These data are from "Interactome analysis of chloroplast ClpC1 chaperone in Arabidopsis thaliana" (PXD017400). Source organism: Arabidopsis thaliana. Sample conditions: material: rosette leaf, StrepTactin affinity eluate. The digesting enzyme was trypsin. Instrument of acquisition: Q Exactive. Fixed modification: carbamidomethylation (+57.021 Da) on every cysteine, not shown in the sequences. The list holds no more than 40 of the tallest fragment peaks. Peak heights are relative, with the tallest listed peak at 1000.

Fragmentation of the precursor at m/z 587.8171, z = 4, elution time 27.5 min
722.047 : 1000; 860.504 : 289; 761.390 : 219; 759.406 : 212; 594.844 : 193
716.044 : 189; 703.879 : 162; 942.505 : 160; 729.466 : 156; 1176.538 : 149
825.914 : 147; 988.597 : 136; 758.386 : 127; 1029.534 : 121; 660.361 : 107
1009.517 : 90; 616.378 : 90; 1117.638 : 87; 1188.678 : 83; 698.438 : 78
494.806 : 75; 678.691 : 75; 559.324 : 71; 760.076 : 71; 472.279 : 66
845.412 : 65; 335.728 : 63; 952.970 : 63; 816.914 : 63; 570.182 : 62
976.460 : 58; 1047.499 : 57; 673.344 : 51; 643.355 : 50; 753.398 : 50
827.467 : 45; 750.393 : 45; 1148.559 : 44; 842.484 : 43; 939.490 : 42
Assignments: 616.38 = y(5), 729.47 = y(6) +L, 860.50 = y(7) +M, 988.60 = y(8) +K, 494.81 = y(8)++, 1117.64 = y(9) +E, 559.32 = y(9)++, 1188.68 = y(10) +A, 594.84 = y(10)++, 660.36 = y(11)++ +M, 703.88 = y(12)++ +S, 761.39 = y(13)++ +D, 825.91 = y(14)++ +E, 722.05 = y(18)+++, 698.44 = b(6), 942.51 = b(8) +ED, 1029.53 = b(9) +S, 842.48 = y(7)-H2O, 816.91 = y(14)-H2O++
Best hit: AIMRLLEDSMAEKMLAREIK [0.99]
Mods: none
Formula: C100H178N28O30S3
Theoretical neutral mass: 2347.2426 Da
Mass error: -1.4 ppm
Backbone bonds with an ion: 11 of 19